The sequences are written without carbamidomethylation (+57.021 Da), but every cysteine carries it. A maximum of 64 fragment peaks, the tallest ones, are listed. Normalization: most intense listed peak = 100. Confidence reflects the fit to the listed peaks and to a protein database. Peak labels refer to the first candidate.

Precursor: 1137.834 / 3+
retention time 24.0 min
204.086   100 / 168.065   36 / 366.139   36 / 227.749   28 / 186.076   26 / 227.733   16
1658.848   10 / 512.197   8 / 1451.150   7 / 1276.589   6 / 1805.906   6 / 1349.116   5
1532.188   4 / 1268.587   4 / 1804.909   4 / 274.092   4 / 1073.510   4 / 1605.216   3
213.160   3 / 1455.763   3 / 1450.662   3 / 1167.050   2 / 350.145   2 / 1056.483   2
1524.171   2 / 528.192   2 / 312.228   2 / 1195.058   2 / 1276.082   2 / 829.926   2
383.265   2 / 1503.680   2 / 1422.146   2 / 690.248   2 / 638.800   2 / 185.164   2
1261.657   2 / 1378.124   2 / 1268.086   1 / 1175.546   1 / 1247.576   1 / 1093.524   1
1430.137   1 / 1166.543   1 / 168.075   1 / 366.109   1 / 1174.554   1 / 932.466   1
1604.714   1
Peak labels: {"HexNAc-2H2O oxonium": 168.065, "a2": 185.164, "HexNAc-H2O oxonium": 186.076, "HexNAc oxonium": 204.086, "b2": 213.160, "b3": 312.228, "HexHexNAc oxonium": 366.139, "b4": 383.265, "HexHexNAcFuc oxonium": 512.197, "Hex2HexNAc oxonium": 528.192, "Y1++": 829.926, "y10-NH3": 1056.483, "y10": 1073.510, "Y4++": 1093.524, "Y5++": 1174.554, "Y0": 1455.763, "Y1": 1658.848, "Y1+Fuc": 1804.909, "Y1+Fuc isotope": 1805.906}
Candidates, best first:
1) VLVAPPSEEANTTK with an N-glycan of about 1956 Da, composition not settled | good
Precursor neutral mass: 3410.480 Da

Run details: Digested with trypsin. Fragmented by HCD.